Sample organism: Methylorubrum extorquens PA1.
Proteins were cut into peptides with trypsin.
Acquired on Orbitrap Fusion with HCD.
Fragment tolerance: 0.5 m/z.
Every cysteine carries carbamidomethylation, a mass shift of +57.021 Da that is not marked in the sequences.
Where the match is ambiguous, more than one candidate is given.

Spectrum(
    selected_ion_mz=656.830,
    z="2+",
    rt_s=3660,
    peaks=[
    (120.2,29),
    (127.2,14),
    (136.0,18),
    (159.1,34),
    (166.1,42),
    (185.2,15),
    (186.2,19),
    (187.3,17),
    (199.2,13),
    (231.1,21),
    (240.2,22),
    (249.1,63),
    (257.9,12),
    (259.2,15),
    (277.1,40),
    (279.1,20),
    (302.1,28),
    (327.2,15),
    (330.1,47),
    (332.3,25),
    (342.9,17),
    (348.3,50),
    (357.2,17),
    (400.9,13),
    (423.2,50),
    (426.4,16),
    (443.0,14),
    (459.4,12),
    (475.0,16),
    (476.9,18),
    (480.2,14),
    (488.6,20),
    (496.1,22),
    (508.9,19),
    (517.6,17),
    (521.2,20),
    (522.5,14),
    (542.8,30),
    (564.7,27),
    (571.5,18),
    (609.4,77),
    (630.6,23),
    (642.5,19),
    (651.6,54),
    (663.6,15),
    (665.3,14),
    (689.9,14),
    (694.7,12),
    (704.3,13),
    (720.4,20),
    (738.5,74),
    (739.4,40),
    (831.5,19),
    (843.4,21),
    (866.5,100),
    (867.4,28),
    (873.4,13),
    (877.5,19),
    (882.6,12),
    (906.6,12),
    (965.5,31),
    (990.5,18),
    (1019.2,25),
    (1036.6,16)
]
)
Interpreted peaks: y3+ at 423.2, y4+ at 522.5, y5+ at 609.4, y6+ at 738.5, y7+ at 866.5, y8+ at 965.5, y9+ at 1036.6, b2+ at 277.1, b3+ at 348.3, b6+ at 704.3, b3-H2O+ at 330.1, b8-NH3+ at 873.4, a2+ at 249.1, b2-H2O+ or y2-NH3+ at 259.2, imm. F at 120.2, y6+ 13C at 739.4, y7+ 13C at 867.4
Possible identities:
1. EFAVQESVFTR, almost certain
Cleavages seen: 7 of 10
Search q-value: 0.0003
Observed mass: 1311.645 Da
Order not shown by the fragments: E1-F2, F9-R11